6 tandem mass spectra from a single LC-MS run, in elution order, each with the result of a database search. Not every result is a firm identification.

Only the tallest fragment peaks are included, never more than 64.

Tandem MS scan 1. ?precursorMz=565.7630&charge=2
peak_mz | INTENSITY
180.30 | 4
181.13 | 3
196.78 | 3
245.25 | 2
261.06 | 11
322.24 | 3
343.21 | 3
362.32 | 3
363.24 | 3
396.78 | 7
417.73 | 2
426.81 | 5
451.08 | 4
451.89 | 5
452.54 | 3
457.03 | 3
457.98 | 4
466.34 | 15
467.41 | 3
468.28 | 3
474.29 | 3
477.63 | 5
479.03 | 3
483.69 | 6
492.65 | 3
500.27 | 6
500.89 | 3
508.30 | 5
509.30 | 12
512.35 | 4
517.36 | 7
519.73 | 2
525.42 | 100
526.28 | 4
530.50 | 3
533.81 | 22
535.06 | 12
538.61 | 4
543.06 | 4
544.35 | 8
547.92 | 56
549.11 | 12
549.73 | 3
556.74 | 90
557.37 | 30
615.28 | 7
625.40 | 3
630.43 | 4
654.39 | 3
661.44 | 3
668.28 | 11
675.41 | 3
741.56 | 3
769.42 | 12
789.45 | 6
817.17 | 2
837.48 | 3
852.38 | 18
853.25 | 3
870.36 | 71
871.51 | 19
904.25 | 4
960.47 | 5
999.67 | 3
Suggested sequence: IM(ox)TTSDGSFR (confidence 0.98)
PTMs: oxidation on M2
Molecular formula: C46H75N13O18S
Theoretical neutral mass: 1129.5074 Da
Backbone bonds with an ion: 6 of 9
From protein: Glycerol-3-phosphate dehydrogenase [NAD(+)], glycosomal (GPD, P90593)
Taxon: Trypanosoma brucei
Order not fixed by the main ion series: S5-D6, G7-S8, F9-R10
Peak annotations: 261.06 b2, 322.24 y2, 362.32 b3, 466.34 y4, 467.41 y4 13C, 509.30 y9(2+), 556.74 p-H2O(2+), 668.28 y6, 769.42 y7, 852.38 y8-H2O, 853.25 y8-H2O 13C, 870.36 y8, 871.51 y8 13C

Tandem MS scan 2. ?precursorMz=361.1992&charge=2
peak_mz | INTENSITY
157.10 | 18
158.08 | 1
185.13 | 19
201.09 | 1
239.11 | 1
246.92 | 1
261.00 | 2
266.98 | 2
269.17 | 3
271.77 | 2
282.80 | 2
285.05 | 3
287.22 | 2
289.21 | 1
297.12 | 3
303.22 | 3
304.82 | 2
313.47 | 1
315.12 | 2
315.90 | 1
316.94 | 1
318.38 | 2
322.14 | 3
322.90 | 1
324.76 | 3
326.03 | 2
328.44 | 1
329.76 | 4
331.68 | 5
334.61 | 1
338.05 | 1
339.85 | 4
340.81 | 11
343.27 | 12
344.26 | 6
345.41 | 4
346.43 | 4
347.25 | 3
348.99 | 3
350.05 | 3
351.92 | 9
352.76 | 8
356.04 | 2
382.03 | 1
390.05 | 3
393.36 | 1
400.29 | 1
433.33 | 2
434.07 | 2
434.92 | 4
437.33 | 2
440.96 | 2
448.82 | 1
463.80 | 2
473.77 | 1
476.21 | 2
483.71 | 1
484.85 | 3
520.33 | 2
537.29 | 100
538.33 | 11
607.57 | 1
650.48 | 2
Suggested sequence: ALGFDAK (confidence 0.45)
Peak annotations: 157.10 a2, 185.13 b2, 315.12 y3-H2O, 351.92 p-H2O(2+), 537.29 y5, 538.33 y5 13C

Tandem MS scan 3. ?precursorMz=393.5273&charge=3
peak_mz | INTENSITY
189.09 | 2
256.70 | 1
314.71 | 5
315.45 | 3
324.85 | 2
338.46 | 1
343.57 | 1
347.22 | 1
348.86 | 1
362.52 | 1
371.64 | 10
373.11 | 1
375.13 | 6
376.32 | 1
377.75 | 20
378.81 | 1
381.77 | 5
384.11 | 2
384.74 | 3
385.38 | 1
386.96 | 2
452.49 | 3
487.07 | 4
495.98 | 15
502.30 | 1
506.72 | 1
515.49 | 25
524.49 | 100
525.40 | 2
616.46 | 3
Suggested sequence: MGSEVYHSLR (confidence 0.99)
PTMs: none
Molecular formula: C50H79N15O16S
Theoretical neutral mass: 1177.5550 Da
Backbone bonds with an ion: 4 of 9
From protein: phosphopyruvate hydratase (Tb10.70.4740, Q38BV6)
Taxon: Trypanosoma brucei
Order not fixed by the main ion series: E4-H7, S8-R10
Peak annotations: 189.09 b2, 375.13 y3, 376.32 y3 13C, 452.49 y7(2+), 495.98 y8(2+), 515.49 y9-H2O(2+), 524.49 y9(2+)

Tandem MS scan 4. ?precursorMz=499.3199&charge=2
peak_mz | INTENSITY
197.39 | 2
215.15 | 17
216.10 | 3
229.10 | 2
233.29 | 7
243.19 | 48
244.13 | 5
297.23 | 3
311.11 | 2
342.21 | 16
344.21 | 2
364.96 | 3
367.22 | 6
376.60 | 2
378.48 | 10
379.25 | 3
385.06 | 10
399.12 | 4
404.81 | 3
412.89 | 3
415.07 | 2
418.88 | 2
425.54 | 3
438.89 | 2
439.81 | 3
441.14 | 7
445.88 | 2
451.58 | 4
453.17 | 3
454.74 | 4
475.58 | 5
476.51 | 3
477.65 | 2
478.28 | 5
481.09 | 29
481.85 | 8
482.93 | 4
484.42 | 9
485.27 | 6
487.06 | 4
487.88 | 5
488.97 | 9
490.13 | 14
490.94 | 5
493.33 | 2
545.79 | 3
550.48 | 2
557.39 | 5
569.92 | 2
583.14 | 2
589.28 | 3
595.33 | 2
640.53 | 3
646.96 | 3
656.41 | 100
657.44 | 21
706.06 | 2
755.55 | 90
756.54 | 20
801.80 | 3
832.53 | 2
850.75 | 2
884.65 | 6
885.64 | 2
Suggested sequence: IEVPLISVK (confidence 0.90)
PTMs: none
Molecular formula: C47H84N10O13
Theoretical neutral mass: 996.6219 Da
Backbone bonds with an ion: 3 of 8
From protein: Uncharacterized protein (Tb11.02.0980, Q386G2)
Taxon: Trypanosoma brucei
Order not fixed by the main ion series: P4-K9
Peak annotations: 215.15 a2, 243.19 b2, 342.21 b3, 378.48 y7(2+), 490.13 p-H2O(2+), 656.41 y6, 657.44 y6 13C, 755.55 y7, 756.54 y7 13C, 884.65 y8, 885.64 y8 13C

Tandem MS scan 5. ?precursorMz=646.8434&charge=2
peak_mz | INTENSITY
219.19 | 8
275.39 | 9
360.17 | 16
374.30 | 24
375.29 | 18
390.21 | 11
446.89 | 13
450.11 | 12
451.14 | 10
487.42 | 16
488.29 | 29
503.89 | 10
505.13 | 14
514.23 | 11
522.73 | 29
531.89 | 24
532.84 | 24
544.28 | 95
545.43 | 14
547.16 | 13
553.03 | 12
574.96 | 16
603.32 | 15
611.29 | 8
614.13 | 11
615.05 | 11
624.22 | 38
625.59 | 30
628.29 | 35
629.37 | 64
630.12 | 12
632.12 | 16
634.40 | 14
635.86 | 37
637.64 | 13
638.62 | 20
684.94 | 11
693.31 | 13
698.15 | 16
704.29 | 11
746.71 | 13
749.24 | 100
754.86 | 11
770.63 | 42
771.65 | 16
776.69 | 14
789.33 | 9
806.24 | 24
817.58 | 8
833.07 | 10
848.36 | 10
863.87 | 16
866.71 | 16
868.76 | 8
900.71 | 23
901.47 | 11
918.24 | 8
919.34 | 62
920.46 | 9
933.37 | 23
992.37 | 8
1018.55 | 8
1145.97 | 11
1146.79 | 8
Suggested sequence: DDEYILGIVQK (confidence 0.99)
PTMs: none
Molecular formula: C58H93N13O20
Theoretical neutral mass: 1291.6660 Da
Backbone bonds with an ion: 8 of 10
Order not fixed by the main ion series: Q10-K11
Peak annotations: 360.17 b3, 374.30 y3, 487.42 y4, 505.13 b4-H2O, 531.89 y9(2+), 544.28 y5, 545.43 y5 13C, 635.86 b5, 637.64 p-H2O(2+), 749.24 b6, 770.63 y7, 771.65 y7 13C, 806.24 b7, 919.34 b8, 920.46 b8 13C, 933.37 y8, 1018.55 b9

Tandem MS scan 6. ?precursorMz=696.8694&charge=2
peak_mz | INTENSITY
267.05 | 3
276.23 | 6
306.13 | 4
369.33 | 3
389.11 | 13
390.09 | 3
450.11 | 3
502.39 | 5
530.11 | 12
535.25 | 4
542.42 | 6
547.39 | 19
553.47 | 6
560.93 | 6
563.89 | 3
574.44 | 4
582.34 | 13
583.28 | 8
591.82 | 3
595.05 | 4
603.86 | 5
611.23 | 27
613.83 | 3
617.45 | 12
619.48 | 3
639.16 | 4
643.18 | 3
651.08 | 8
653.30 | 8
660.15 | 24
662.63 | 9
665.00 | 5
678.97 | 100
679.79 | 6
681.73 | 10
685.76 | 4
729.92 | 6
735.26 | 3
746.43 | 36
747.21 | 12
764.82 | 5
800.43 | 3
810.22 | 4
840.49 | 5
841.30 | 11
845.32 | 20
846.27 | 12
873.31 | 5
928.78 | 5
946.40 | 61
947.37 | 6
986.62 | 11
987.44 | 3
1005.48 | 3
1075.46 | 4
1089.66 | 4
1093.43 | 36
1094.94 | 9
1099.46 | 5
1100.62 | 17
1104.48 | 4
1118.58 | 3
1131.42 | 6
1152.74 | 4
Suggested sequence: EGIFTVEDLIEK (confidence 0.99)
PTMs: none
Molecular formula: C63H101N13O22
Theoretical neutral mass: 1391.7184 Da
Backbone bonds with an ion: 9 of 11
From protein: DNA polymerase (Tb05.26K5.520, D6XGL4)
Taxon: Trypanosoma brucei
Order not fixed by the main ion series: E1-G2, E11-K12
Peak annotations: 276.23 y2, 389.11 y3, 390.09 y3 13C, 502.39 y4, 530.11 b5-H2O, 547.39 y9(2+), 603.86 y10(2+), 617.45 y5, 746.43 y6, 845.32 y7, 846.27 y7 13C, 873.31 b8-H2O, 946.40 y8, 947.37 y8 13C, 1075.46 y9-H2O, 1093.43 y9, 1099.46 b10-H2O

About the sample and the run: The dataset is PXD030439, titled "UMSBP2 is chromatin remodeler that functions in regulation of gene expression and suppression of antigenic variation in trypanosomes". The analysed material came from Trypanosoma brucei. Conditions of this sample: material: cell lysate; treatment: affinity pull-down with TbUMSBP2 bait; extract: high-salt eluate, SDS-PAGE gel band, tryptic digest. The proteins were cleaved with trypsin. The measurements used LTQ Orbitrap as the mass spectrometer and CID for fragmentation. Fragment masses are of low resolution, good to about 0.5 m/z.